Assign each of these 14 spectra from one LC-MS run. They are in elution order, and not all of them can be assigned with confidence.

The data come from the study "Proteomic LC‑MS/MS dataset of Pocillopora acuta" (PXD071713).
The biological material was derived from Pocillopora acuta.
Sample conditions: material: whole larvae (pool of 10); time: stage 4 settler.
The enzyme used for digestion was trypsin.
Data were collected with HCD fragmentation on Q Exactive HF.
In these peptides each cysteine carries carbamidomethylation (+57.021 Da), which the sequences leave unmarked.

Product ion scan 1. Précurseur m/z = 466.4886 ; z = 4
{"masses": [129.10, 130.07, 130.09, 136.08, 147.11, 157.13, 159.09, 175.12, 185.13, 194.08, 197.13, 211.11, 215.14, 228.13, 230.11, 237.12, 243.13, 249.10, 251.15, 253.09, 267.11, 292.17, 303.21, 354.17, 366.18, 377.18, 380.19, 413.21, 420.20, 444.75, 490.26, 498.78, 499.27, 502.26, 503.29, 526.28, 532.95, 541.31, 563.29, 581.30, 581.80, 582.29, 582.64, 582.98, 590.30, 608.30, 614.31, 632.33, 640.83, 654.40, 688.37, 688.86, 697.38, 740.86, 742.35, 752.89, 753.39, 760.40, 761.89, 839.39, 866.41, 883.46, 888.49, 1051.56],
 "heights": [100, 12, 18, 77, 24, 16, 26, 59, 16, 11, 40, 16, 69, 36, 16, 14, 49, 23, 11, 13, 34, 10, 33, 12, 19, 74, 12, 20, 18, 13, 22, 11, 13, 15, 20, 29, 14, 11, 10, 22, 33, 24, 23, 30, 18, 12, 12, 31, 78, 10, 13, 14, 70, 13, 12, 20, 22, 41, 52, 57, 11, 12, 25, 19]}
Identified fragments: 147.11 [y1 +K], 413.21 [y3 +HE], 541.31 [y4 +K], 654.40 [y5 +L], 883.46 [y7 +ND], 498.78 [y8(2+) +L], 563.29 [y9(2+) +E], 366.18 [b3 +VEH], 608.30 [b5 +IE], 866.41 [b7 +EE], 129.10 [y1-H2O], 130.09 [y1-NH3], 130.07 [y2-NH3(2+)], 490.26 [y8-NH3(2+)], 211.11 [b2-H2O], 590.30 [b5-H2O]
Candidates:
1) VEHIEEELNDLKHEK selected as M+1 - 90%
Formula: C80H128N22O29
Calculated monoisotopic mass: 1860.9218 Da
Measured neutral mass: 1861.925 Da (M+1 peak)

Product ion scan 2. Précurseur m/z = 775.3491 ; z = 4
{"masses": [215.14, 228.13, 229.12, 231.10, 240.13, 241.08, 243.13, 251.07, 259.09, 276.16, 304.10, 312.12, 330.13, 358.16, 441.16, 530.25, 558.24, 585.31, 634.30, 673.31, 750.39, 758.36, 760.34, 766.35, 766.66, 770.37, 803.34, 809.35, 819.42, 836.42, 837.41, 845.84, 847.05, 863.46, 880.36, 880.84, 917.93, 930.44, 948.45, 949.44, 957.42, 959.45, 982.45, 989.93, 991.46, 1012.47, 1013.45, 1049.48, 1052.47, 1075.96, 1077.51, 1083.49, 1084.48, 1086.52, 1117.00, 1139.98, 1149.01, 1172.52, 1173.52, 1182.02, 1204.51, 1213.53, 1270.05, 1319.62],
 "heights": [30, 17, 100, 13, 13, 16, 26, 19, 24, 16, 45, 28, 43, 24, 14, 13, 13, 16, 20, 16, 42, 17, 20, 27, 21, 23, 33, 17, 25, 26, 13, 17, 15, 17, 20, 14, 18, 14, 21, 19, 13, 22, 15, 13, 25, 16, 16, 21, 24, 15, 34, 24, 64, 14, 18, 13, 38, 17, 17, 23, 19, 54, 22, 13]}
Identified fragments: 836.42 [y8], 766.35 [b6], 1172.52 [b9 +FVC], 845.84 [b14(2+)], 1083.49 [y20-H2O(2+)], 880.36 [b15-H2O(2+)]
Candidates:
1) AWHPHHFVCDGCGESLQNQGFIEEGGK selected as M+2 - 40%
Measured neutral mass: 3097.367 Da (M+2 peak)

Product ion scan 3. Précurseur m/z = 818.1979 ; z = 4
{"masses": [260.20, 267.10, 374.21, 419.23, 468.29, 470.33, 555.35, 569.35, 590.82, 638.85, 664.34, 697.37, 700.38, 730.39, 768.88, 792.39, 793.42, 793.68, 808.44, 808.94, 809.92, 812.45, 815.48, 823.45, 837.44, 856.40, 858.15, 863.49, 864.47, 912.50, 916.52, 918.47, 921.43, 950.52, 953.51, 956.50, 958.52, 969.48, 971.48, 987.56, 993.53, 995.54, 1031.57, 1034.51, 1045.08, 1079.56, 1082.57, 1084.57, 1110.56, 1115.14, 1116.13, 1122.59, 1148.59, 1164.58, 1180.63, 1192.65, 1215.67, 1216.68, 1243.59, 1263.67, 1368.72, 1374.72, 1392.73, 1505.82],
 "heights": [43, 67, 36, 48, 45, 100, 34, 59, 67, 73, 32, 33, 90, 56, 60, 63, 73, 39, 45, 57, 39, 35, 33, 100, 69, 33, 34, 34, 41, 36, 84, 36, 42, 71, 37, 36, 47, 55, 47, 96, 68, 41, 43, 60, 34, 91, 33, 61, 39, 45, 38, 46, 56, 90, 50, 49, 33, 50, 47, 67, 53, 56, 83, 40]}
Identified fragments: 468.29 [y4], 569.35 [y5 +T], 700.38 [y6 +M], 837.44 [y7 +H], 419.23 [y7(2+)], 1180.63 [y10 +PFV], 590.82 [y10(2+)], 953.51 [y16(2+)], 1115.14 [y19(2+) +PLL], 858.15 [y23(3+)], 912.50 [y24(3+) +Y], 697.37 [b6], 969.48 [b9 +GTN], 995.54 [b18(2+)], 1045.08 [b19(2+) +V], 1216.68 [b22(2+) +PFV], 1392.73 [b25-NH3(2+)]
Candidates:
1) VPSLHYGTNAPLLHVRPHVPFVHMTPPVR selected as M+1 - 90%
Formula: C152H234N44O35S
Calculated monoisotopic mass: 3267.7604 Da
Measured neutral mass: 3268.762 Da (M+1 peak)

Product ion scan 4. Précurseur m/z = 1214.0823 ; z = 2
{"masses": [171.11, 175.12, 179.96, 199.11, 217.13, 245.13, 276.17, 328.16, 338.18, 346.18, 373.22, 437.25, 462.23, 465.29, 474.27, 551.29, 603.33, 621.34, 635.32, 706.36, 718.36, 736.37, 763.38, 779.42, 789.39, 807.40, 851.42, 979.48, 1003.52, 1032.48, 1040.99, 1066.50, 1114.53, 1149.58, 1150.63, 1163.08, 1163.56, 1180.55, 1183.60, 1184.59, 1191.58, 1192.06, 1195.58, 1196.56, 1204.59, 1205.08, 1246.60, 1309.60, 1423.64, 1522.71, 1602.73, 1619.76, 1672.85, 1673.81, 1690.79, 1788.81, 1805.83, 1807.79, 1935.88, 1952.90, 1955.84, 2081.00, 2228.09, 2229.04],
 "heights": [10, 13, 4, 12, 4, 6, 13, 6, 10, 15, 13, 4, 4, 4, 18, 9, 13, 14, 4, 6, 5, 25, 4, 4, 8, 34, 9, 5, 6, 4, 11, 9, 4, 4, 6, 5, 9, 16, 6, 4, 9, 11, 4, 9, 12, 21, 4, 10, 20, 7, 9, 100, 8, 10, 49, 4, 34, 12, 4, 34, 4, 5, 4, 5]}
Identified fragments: 175.12 [y1 +R], 338.18 [y2 +Y], 437.25 [y3 +V], 551.29 [y4 +N], 851.42 [y6 +NW], 979.48 [y7 +Q], 1066.50 [y8 +S], 1180.55 [y9 +N], 1309.60 [y10 +E], 1423.64 [y11 +N], 1522.71 [y12 +V], 1619.76 [y13 +P], 1690.79 [y14 +A], 1805.83 [y15 +D], 1952.90 [y16 +F], 2081.00 [y17 +K], 1040.99 [y17(2+)], 1114.53 [y18(2+) +F], 199.11 [b2 +TP], 346.18 [b3 +F], 474.27 [b4 +K], 621.34 [b5 +F], 736.37 [b6 +D], 807.40 [b7 +A], 1003.52 [b9 +PV], 1246.60 [b11 +NE], 1602.73 [y13-NH3], 1788.81 [y15-NH3], 1935.88 [y16-NH3], 1032.48 [y17-NH3(2+)], 328.16 [b3-H2O], 603.33 [b5-H2O], 718.36 [b6-H2O], 789.39 [b7-H2O], 171.11 [a2], 779.42 [a7], 1204.59 [p-H2O(2+)], 1205.08 [p-NH3(2+)], 217.13 [internal PF-CO], 245.13 [internal PF], 276.17 [internal FK], 373.22 [internal PFK], 462.23 [internal KFDA], 635.32 [internal PFKFD], 706.36 [internal PFKFDA]
Candidates:
1) TPFKFDAPVNENSQNWNVYR selected as M+1 - 99%
Formula: C110H156N30O33
Calculated monoisotopic mass: 2425.1451 Da
Measured neutral mass: 2426.150 Da (M+1 peak)

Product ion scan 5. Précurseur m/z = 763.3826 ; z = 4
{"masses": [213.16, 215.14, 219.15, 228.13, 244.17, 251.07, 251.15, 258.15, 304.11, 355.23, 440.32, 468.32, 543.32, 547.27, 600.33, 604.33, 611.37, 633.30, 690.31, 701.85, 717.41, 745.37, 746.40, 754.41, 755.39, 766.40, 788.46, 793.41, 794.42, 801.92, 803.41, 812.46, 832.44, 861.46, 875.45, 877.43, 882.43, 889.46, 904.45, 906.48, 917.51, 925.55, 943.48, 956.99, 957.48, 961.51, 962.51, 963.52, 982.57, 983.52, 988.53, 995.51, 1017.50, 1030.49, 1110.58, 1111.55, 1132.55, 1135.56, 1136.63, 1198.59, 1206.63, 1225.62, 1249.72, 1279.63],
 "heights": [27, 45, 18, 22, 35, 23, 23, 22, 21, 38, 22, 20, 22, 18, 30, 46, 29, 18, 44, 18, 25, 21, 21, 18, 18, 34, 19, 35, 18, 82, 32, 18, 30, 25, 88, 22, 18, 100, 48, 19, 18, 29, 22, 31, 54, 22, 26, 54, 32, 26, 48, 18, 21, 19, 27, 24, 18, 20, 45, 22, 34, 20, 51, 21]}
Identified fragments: 604.33 [y6], 717.41 [y7 +I], 832.44 [y8 +D], 889.46 [y9 +G], 988.53 [y10 +V], 1135.56 [y11 +M[Oxidation]], 547.27 [b9(2+)], 1206.63 [b10 +L], 766.40 [b13(2+) +PEV], 801.92 [b14(2+) +A], 875.45 [b15(2+) +F], 956.99 [b16(2+) +Y], 1030.49 [b17(2+) +M[Oxidation]], 793.41 [b14-NH3(2+)], 957.48 [b16(2+) iso1]
Candidates:
1) KILHGEYDHLPEVAFYM[Oxidation]VGDISEAVAK selected as M+3 - 90%
Formula: C139H211N33O42S
Calculated monoisotopic mass: 3046.5110 Da
Measured neutral mass: 3049.501 Da (M+3 peak)

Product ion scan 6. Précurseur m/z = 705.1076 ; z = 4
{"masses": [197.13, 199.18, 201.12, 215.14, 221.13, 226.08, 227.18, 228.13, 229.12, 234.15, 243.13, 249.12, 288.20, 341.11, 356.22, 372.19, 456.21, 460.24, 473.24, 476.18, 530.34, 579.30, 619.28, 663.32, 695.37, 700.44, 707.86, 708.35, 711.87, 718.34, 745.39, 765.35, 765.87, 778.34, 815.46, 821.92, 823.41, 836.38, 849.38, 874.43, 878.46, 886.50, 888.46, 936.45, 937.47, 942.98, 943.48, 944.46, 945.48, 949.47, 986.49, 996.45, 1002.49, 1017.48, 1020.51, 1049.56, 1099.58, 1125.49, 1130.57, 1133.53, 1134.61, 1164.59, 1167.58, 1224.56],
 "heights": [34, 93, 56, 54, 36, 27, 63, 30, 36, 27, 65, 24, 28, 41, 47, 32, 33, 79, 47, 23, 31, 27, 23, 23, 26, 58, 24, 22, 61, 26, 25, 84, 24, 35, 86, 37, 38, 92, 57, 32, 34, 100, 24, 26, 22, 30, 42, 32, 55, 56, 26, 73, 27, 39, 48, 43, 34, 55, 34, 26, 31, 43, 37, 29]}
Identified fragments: nothing assigned
Candidates: unidentified
Measured neutral mass: 2816.401 Da

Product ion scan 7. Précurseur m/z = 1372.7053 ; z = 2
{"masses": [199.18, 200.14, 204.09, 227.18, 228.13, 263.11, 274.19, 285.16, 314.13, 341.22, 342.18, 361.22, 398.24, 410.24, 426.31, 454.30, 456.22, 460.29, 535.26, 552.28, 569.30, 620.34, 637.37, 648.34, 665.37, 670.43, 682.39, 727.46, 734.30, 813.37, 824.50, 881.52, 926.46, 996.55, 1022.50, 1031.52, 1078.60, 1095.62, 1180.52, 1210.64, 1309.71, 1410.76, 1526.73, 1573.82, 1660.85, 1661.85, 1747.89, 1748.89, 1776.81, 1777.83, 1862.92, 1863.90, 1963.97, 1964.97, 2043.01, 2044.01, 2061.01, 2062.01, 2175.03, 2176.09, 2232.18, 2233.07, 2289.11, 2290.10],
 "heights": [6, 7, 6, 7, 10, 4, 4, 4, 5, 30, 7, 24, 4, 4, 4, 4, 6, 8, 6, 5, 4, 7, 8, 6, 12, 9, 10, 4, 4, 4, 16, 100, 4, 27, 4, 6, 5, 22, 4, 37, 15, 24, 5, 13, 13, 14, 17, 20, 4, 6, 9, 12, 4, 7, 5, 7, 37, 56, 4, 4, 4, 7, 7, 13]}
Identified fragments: 274.19 [y2 +VR], 361.22 [y3 +S], 460.29 [y4 +V], 670.43 [y6 +PL], 824.50 [y8 +PG], 881.52 [y9 +G], 996.55 [y10 +D], 1095.62 [y11 +V], 1210.64 [y12 +D], 1309.71 [y13 +V], 1410.76 [y14 +T], 1573.82 [y15 +Y], 1660.85 [y16 +S], 1747.89 [y17 +S], 1862.92 [y18 +D], 1963.97 [y19 +T], 2061.01 [y20 +P], 2289.11 [y23 +GGN], 227.18 [b2 +LI], 341.22 [b3 +N], 454.30 [b4 +L], 682.39 [b7 +GGN], 2043.01 [y20-H2O], 1022.50 [y20-NH3(2+)], 665.37 [b7-NH3], 199.18 [a2], 426.31 [a4], 200.14 [internal IN-CO], 228.13 [internal IN], 285.16 [internal NLG], 314.13 [internal PTD], 342.18 [internal NLGG], 398.24 [internal INLG], 1661.85 [y16 iso1], 1748.89 [y17 iso1], 1964.97 [y19 iso1], 2044.01 [y20-H2O iso1], 2062.01 [y20 iso1], 2290.10 [y23 iso1]
Candidates:
1) LINLGGNPTDSSYTVDVDGPGPLVSVR selected as M+2 - 98%
Formula: C119H192N32O42
Calculated monoisotopic mass: 2741.3872 Da
Measured neutral mass: 2743.396 Da (M+2 peak)

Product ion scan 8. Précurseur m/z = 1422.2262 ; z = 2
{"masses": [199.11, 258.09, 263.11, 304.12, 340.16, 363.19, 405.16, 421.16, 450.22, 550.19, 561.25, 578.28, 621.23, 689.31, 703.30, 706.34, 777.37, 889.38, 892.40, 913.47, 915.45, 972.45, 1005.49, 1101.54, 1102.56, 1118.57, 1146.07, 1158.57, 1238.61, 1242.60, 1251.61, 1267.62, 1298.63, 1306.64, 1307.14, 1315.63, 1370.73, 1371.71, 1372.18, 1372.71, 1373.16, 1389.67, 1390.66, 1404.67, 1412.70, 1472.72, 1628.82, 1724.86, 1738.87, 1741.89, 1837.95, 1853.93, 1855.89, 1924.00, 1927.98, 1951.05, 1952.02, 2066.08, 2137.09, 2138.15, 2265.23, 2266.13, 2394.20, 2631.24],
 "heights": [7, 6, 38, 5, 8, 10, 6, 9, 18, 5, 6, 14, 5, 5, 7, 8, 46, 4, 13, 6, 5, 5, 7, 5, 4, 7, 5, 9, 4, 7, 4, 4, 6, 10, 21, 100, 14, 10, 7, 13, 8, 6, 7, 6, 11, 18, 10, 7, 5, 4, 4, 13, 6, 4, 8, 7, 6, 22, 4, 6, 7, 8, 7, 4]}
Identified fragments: 363.19 [y3 +SEK], 450.22 [y4 +S], 578.28 [y5 +Q], 706.34 [y6 +Q], 777.37 [y7 +A], 892.40 [y8 +D], 1005.49 [y9 +L], 1118.57 [y10 +L], 1472.72 [y13 +PQE], 1628.82 [y14 +R], 1741.89 [y15 +L], 1927.98 [y16 +W], 1102.56 [y18(2+) +FE], 1146.07 [y19(2+) +S], 1238.61 [y21(2+) +GQ], 1315.63 [y23(2+) +PG], 1372.18 [y24(2+) +L], 915.45 [b9], 1101.54 [b10 +W], 1370.73 [b12 +LR], 1724.86 [b15 +PQE], 1837.95 [b16 +L], 1951.05 [b17 +L], 2066.08 [b18 +D], 2137.09 [b19 +A], 561.25 [y5-NH3], 689.31 [y6-NH3], 1306.64 [y23-H2O(2+)], 1307.14 [y23-NH3(2+)], 1412.70 [p-H2O(2+)], 340.16 [internal PGGQ]
Candidates:
1) VLPGGQSFEWLRPQELLDAQQSSEK selected as M+1 - 99%
Formula: C126H196N34O41
Calculated monoisotopic mass: 2841.4297 Da
Measured neutral mass: 2842.438 Da (M+1 peak)

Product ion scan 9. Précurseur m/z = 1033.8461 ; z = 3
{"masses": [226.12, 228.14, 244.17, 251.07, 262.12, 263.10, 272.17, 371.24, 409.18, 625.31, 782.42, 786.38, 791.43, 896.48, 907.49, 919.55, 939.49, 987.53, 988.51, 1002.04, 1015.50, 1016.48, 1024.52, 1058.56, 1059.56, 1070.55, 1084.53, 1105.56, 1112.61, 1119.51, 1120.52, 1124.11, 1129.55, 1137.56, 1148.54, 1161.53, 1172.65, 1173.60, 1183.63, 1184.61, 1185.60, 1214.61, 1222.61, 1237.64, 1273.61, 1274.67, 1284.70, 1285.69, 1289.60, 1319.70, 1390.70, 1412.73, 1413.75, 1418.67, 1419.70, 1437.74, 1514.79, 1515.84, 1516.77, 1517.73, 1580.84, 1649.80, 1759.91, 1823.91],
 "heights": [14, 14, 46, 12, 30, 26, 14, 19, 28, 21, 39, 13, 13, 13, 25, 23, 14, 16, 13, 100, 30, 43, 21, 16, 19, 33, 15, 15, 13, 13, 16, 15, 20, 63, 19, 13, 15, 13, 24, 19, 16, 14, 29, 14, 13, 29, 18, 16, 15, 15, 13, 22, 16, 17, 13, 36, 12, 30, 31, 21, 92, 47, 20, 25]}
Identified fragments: 272.17 [y2 +PR], 371.24 [y3 +V], 987.53 [y8], 1173.60 [y10 +AD], 1649.80 [y14], 1137.56 [y20(2+)], 1222.61 [y22(2+) +GL], 262.12 [b2 +FN], 409.18 [b3 +F], 1084.53 [y9-H2O], 1759.91 [y15-H2O], 1185.60 [y21-NH3(2+)], 625.31 [internal PNGNNK]
Candidates:
1) FNFFVGLPNGNNKPFMTADMEIKDVPR selected as M+1 - 90%
Formula: C141H212N36O39S2
Calculated monoisotopic mass: 3097.5154 Da
Measured neutral mass: 3098.516 Da (M+1 peak)

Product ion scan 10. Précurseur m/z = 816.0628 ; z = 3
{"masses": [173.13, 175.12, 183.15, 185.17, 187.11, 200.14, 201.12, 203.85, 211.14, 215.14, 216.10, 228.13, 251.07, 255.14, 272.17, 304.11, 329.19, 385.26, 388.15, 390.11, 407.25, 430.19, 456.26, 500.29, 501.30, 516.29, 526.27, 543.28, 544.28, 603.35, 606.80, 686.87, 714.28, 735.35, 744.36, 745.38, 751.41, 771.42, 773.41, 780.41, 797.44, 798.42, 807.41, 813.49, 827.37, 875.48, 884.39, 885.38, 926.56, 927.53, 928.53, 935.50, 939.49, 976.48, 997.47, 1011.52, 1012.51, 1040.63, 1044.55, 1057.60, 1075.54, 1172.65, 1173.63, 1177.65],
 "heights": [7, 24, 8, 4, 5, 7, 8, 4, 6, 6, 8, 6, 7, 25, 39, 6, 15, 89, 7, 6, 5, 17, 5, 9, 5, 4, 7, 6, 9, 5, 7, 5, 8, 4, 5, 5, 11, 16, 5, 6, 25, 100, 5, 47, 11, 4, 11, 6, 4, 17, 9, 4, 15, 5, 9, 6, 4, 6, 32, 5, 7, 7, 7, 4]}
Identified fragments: 175.12 [y1 +R], 603.35 [y5], 813.49 [y7 +PL], 407.25 [y7(2+)], 926.56 [y8 +I], 1057.60 [y9 +M], 1172.65 [y10 +D], 780.41 [y13(2+) +INC], 714.28 [b6], 827.37 [b7 +I], 884.39 [b8 +G], 997.47 [b9 +I]
Candidates:
1) HNDEAFIGINCDMIPLEVVTR selected as M+3 - 65%
2) HNDEAFIGIN[Deamidated]CDMIPLEVVTR selected as M+2 - 35%
Measured neutral mass: 2445.167 Da (M+3 peak)

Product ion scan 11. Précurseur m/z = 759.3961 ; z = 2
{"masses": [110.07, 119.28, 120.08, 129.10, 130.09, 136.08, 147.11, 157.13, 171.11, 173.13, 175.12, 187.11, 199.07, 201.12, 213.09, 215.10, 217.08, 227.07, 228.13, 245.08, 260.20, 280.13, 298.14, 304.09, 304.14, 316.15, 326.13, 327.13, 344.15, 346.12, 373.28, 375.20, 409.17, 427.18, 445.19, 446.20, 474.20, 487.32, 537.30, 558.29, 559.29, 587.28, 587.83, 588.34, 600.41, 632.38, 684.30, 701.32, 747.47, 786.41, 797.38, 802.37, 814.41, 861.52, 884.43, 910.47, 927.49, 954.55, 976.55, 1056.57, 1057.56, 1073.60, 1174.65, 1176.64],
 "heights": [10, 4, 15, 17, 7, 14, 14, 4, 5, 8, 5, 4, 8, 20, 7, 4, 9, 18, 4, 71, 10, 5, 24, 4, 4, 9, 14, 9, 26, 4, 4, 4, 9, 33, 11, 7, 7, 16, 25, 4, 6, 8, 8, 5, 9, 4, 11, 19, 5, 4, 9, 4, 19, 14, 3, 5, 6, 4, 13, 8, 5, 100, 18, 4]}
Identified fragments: 147.11 [y1 +K], 260.20 [y2 +L], 373.28 [y3 +I], 487.32 [y4 +N], 600.41 [y5 +L], 747.47 [y6 +F], 861.52 [y7 +N], 976.55 [y8 +N[Deamidated]], 1073.60 [y9 +P], 537.30 [y9(2+)], 1174.65 [y10 +T], 587.83 [y10(2+)], 245.08 [b2 +ED], 344.15 [b3 +V], 445.19 [b4 +T], 129.10 [y1-H2O], 130.09 [y1-NH3], 1056.57 [y9-NH3], 227.07 [b2-H2O], 326.13 [b3-H2O], 427.18 [b4-H2O], 217.08 [a2], 316.15 [a3], 173.13 [internal VT-CO], 187.11 [internal DV-CO], 201.12 [internal VT], 213.09 [internal PN[Deamidated]], 215.10 [internal DV], 228.13 [internal LN], 327.13 [internal PN[Deamidated]N], 375.20 [internal NFL], 474.20 [internal PN[Deamidated]NF], 587.28 [internal PN[Deamidated]NFL], 701.32 [internal PN[Deamidated]NFLN], 120.08 [imm(F)]
Candidates:
1) EDVTPN[Deamidated]NFLNILK - 90%
2) EDVTPNN[Deamidated]FLNILK - 10%
Formula: C68H108N16O23
Calculated monoisotopic mass: 1516.7773 Da
Measured neutral mass: 1516.778 Da

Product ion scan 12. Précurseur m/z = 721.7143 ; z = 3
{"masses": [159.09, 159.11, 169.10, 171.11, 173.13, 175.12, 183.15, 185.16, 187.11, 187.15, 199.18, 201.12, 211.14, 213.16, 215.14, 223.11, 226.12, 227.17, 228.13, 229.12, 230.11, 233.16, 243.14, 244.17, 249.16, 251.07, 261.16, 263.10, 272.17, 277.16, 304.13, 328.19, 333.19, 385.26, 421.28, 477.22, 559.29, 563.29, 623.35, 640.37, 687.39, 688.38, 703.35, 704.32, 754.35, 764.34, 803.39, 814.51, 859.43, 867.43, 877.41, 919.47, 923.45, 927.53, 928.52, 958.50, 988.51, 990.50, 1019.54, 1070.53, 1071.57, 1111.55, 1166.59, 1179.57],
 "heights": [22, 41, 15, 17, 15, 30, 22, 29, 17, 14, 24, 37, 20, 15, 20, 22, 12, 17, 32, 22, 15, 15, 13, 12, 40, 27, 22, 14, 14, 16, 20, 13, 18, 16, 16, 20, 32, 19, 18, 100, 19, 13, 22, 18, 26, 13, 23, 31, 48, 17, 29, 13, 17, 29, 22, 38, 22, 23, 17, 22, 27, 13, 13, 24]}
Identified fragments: 333.19 [y2 +WK], 559.29 [y4 +PE], 687.39 [y5 +K], 859.43 [y7 +GD], 958.50 [y8 +V], 1071.57 [y9 +I], 169.10 [b2 +AP], 764.34 [b7], 877.41 [b8 +I], 990.50 [b9 +L], 223.11 [y3-NH3(2+)], 228.13 [a3], 159.09 [imm(W)]
Candidates:
1) APSDM[Oxidation]VFILVIVGDKPEWK selected as M+3 - 90%
Formula: C101H158N22O28S
Calculated monoisotopic mass: 2159.1337 Da
Measured neutral mass: 2162.121 Da (M+3 peak)

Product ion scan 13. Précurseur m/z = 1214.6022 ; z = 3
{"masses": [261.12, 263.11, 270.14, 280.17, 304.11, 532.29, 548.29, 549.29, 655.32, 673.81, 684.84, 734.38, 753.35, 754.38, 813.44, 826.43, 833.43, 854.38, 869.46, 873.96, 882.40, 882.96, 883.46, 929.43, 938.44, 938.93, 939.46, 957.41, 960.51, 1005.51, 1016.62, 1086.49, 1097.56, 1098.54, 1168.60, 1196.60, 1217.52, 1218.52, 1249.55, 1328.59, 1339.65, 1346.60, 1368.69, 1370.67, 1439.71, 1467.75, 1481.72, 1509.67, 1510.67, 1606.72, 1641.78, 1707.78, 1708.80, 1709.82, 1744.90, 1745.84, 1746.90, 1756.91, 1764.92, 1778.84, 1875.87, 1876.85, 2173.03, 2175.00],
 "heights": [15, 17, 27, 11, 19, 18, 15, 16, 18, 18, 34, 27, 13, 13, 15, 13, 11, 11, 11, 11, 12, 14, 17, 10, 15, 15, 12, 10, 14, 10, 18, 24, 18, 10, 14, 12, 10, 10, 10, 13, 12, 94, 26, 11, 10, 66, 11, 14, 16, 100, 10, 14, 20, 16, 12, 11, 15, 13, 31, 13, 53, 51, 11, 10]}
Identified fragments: 753.35 [y6], 882.40 [y7 +E], 1086.49 [y9 +GF], 1249.55 [y10 +Y], 1346.60 [y11 +P], 673.81 [y11(2+)], 1509.67 [y12 +Y], 1606.72 [y13 +P], 1707.78 [y14 +T], 854.38 [y14(2+)], 1778.84 [y15 +A], 1875.87 [y16 +P], 938.44 [y16(2+)], 2173.03 [y19 +PSL], 813.44 [b7], 960.51 [b8 +F], 1097.56 [b9 +H], 549.29 [b9(2+)], 1168.60 [b10 +A], 1368.69 [b12 +AE], 684.84 [b12(2+)], 1467.75 [b13 +V], 734.38 [b13(2+)], 826.43 [b15(2+) +PS], 1764.92 [b16 +L], 882.96 [b16(2+)], 1328.59 [y11-H2O], 929.43 [y16-H2O(2+)], 1746.90 [b16-H2O], 873.96 [b16-H2O(2+)], 1370.67 [b25-H2O(2+)], 261.12 [internal PY], 270.14 [internal PAT], 883.46 [b16(2+) iso1], 1510.67 [y12 iso1], 1708.80 [y14 iso1]
Candidates:
1) KDDEILVFHAAEVPSLPATPYPYGFEFTDGWK selected as M+2 - 99%
Formula: C173H243N37O50
Calculated monoisotopic mass: 3638.7610 Da
Measured neutral mass: 3640.785 Da (M+2 peak)

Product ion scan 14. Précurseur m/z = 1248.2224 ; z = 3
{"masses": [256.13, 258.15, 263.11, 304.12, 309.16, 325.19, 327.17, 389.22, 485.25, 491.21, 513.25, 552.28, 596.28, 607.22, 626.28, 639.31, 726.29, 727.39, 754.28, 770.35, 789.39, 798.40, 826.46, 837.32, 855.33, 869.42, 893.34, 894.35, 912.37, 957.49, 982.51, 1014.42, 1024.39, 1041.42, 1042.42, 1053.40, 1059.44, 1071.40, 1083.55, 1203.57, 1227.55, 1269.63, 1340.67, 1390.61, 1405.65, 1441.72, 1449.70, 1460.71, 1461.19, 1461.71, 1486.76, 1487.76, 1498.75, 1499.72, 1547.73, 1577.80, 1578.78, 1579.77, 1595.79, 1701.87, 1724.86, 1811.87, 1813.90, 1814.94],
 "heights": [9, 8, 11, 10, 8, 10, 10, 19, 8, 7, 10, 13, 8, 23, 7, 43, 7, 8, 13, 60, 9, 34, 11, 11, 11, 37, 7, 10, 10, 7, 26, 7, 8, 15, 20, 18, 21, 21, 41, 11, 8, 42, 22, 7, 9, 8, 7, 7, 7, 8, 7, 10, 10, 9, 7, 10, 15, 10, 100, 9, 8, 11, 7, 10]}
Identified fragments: 389.22 [y3 +NQK], 552.28 [y4 +Y], 639.31 [y5 +S], 770.35 [y6 +M], 869.42 [y7 +V], 982.51 [y8 +L], 1083.55 [y9 +T], 1269.63 [y10 +W], 1340.67 [y11 +A], 1441.72 [y12 +T], 1498.75 [y13 +G], 1595.79 [y14 +P], 798.40 [y14(2+)], 1811.87 [y16 +SE], 491.21 [b4], 912.37 [b8], 1059.44 [b9 +F], 258.15 [y2-NH3], 1577.80 [y14-H2O], 1578.78 [y14-NH3], 789.39 [y14-H2O(2+)], 1041.42 [b9-H2O], 1042.42 [b9-NH3], 263.11 [internal FD], 327.17 [internal PGTA]
Candidates:
1) LFDDYGNSFP[Oxidation]AYCDFTSEPGTAWTLVMSYNQK selected as M+2 - 95%
Formula: C169H234N38O55S2
Calculated monoisotopic mass: 3739.6123 Da
Measured neutral mass: 3741.645 Da (M+2 peak)